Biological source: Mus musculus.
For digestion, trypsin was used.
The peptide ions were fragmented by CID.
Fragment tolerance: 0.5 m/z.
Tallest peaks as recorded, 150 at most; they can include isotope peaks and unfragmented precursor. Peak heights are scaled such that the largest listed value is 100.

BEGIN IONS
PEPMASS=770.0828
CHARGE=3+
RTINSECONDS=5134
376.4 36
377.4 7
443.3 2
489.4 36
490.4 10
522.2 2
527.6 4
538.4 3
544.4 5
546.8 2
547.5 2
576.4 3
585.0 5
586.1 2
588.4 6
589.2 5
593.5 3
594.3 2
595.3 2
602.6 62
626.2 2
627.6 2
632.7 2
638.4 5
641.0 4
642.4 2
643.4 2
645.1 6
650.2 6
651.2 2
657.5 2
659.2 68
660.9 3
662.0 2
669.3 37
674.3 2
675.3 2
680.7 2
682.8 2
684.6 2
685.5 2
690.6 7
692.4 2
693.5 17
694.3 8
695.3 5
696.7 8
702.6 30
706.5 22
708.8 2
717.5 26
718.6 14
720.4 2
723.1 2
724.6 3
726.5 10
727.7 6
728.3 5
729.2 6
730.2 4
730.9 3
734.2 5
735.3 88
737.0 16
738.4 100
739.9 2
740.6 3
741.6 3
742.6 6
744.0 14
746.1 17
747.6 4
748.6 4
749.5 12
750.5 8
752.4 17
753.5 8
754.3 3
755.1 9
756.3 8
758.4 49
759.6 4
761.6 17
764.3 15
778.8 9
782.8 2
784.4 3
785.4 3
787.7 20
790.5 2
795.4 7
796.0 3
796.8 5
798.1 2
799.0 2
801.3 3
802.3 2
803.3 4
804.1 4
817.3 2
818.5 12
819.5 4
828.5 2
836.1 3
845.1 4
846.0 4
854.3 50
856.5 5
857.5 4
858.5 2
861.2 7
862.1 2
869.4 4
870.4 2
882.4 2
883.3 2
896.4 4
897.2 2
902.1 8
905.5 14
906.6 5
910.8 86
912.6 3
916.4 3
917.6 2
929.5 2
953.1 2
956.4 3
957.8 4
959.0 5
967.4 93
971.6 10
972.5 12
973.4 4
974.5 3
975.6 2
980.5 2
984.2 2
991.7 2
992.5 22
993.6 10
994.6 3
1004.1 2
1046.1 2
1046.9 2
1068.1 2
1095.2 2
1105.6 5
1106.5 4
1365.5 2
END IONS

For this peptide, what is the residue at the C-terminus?
Lysine (K).

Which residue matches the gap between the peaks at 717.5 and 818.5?
The interval measures 101.0 and matches threonine (T), residue mass 101.0.

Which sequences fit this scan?
[+229.1629]-HTGLYC[+57.0215]NQLSSTDLLK[+229.1629]
Est. probability: 99%

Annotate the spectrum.
376.4 (y1), 489.4 (y2), 717.5 (y4), 818.5 (y5), 905.5 (y6), 992.5 (y7), 971.6 (y15^2+), 638.4 (b4), 659.2 (b9^2+), 702.6 (b10^2+), 746.1 (b11^2+), 854.3 (b13^2+), 910.8 (b14^2+), 967.4 (b15^2+), 693.5 (b10-H2O^2+), 737.0 (b11-H2O^2+), 787.7 (b12-H2O^2+), 602.6 (y3 or b8^2+), 764.3 (precursor-H2O^3+), 377.4 (y1 isotope), 490.4 (y2 isotope), 718.6 (y4 isotope), 819.5 (y5 isotope), 906.6 (y6 isotope), 993.6 (y7 isotope)